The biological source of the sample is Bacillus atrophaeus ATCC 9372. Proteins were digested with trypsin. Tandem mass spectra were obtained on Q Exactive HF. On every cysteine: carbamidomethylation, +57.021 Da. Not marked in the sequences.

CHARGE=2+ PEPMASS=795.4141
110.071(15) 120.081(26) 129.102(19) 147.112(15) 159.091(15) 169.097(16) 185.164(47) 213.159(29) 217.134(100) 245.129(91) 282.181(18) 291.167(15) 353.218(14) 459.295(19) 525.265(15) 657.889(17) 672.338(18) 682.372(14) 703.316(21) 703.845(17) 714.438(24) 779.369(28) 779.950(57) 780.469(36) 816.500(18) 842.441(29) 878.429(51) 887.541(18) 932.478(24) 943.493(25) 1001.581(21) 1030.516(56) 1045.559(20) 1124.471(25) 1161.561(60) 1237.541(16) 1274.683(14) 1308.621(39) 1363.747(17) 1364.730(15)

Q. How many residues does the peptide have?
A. Peptide length = 15 residues.

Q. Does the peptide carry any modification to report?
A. No reportable modification.

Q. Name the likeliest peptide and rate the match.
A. IAPFMSTGLFSFSGK
Estimated confidence: 90%

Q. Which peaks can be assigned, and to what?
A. 1161.561 y11, 1030.516 y10, 1308.621 y12, 842.441 y8, 120.081 immonium F, 943.493 y9, 129.102 y1-H2O, 282.181 b3, 672.338 y6, 147.112 y1, 525.265 y5, 291.167 y3